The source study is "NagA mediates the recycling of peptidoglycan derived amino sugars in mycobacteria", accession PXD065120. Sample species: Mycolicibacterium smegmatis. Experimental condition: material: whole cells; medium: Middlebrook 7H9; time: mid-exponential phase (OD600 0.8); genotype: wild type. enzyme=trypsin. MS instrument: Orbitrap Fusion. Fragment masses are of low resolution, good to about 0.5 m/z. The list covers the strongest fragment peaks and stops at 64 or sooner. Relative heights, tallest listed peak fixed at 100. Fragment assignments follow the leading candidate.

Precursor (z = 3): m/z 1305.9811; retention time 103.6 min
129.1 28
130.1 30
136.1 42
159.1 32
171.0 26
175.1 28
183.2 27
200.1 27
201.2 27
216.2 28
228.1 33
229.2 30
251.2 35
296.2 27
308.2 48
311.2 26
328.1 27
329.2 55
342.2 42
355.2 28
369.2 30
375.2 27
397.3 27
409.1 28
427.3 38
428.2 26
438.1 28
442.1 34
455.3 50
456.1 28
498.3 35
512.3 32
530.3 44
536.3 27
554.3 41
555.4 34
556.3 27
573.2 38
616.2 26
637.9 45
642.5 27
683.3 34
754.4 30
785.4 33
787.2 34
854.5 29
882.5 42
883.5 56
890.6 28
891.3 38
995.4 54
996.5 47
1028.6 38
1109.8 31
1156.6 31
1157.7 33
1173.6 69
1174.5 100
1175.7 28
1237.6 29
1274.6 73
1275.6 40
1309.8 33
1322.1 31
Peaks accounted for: y3 (375.2); y4 (512.3); y7 (890.6); y10 (1173.6); y11 (1274.6); y11^2 (637.9); b2 (171.0); b3 (308.2); b4 (455.3); b4^2 (228.1); b5 (554.3); b6 (683.3); b6^2 (342.2); b7 (754.4); b8 (882.5); b9 (995.4); b9^2 (498.3); b24^2 (1322.1); y1-H2O (129.1); b5-H2O (536.3); b16^2 or a8 (854.5); Imm-Y (136.1); y11 isotope (1275.6)
What it could be:
1. IGHFVEAQILQSLGVDYVDESEVLTPADYTNHIDK (probable)
Modified residues: none
Elemental formula: C175H267N43O59
Precursor mass error: +0.0 ppm
Source protein: Pyridoxal 5'-phosphate synthase subunit PdxS (pdxS, A0QWG8)
Location: 93-127
Organism: Mycolicibacterium smegmatis
Measured neutral mass: 3914.921 Da